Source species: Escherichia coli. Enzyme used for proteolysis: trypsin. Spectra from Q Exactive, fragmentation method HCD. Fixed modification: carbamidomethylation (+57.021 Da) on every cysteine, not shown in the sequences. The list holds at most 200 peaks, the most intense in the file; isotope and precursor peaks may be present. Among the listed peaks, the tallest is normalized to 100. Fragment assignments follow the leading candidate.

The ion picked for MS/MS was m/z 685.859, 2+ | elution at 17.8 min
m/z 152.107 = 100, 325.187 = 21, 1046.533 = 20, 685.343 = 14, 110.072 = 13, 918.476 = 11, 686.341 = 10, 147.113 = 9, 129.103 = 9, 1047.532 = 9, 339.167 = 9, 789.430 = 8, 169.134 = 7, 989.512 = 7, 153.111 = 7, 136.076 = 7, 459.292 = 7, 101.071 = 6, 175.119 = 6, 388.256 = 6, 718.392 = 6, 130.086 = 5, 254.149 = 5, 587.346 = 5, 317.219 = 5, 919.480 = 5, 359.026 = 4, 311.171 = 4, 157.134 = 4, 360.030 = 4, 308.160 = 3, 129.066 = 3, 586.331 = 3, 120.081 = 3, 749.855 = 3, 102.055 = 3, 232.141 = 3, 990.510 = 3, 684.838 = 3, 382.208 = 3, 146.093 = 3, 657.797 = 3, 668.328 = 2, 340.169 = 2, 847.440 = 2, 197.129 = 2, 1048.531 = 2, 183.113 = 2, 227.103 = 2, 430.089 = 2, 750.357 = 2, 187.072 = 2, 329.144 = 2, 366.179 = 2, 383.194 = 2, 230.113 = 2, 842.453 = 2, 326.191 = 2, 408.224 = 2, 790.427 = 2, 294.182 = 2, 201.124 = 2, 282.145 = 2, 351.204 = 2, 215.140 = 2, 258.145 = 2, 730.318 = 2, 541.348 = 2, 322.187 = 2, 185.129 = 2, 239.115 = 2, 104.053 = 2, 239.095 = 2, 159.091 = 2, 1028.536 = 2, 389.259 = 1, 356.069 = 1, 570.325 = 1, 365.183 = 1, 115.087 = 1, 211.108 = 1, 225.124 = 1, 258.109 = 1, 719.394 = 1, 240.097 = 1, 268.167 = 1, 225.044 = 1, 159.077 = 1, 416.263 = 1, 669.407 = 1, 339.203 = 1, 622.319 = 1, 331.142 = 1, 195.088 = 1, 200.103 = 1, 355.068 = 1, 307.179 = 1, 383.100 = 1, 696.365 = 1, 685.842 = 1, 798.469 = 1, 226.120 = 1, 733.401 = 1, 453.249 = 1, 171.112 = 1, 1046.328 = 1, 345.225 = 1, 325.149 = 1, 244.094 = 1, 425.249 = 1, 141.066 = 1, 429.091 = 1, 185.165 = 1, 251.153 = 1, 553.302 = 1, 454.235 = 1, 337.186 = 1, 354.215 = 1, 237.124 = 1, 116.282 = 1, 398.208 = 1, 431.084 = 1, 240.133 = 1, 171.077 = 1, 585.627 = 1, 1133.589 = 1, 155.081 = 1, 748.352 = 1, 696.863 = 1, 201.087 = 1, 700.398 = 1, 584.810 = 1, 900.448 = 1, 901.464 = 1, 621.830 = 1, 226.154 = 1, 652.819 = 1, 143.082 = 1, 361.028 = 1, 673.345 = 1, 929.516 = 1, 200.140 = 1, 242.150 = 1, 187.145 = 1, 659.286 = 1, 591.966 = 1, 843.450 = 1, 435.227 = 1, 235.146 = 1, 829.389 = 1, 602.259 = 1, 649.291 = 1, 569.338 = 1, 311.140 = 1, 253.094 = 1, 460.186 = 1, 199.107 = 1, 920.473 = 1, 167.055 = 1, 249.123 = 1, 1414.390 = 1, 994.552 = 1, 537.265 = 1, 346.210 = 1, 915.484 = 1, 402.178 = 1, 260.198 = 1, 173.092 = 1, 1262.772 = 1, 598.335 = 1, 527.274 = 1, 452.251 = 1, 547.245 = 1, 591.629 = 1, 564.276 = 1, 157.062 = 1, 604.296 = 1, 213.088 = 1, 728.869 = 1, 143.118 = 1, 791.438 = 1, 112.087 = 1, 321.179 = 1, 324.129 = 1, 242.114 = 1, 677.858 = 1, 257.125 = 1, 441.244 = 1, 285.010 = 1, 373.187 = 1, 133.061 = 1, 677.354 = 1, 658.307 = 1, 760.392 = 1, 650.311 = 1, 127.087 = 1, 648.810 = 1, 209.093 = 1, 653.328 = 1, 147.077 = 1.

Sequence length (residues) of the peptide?
14 amino acid residues.

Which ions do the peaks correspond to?
ion	m/z
y1	147.11
y2	260.20
y3	317.22
y4	388.26
y5	459.29
y7	718.39
y8	789.43
y9	918.48
y10	989.51
y11	1046.53
y12^2	621.83
b2	129.07
b3	325.19
b4	382.21
b5	453.25
y1-H2O	129.10
y1-NH3	130.09
y6-NH3	570.33
b3-H2O	307.18
b3-NH3	308.16
b4-NH3	365.18
b6-H2O	564.28
b13-NH3^2	604.30
a2	101.07
a4	354.22
a5	425.25
int(AAG)	200.10
int(GAE-H2O)	240.10
int(AGL)	242.15
int(GAE)	258.11
int(GK[+68.0262]G)	311.17
int(GAEA)	329.14
int(AMQ)	331.14
int(AMQA)	402.18
int(EAMQ)	460.19
imm(E)	102.06
imm(M)	104.05
b3 iso1	326.19
y4 iso1	389.26
y7 iso1	719.39
y8 iso1	790.43
y9 iso1	919.48
y10 iso1	990.51
y11 iso1	1047.53
y11 iso2	1048.53

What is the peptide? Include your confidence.
AGK[+68.0262]GAEAMQAAGLK
Confidence: firm, 99%

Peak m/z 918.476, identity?
m/z 918.476 is labelled y9, which refers to the last 9 residues (EAMQAAGLK), charge 1+.

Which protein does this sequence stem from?
Periplasmic chaperone PpiD (ppiD, P0ADY1), residues 512 to 525.

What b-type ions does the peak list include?
b2, b3, b4 and b5.

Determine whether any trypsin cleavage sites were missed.
Zero missed sites.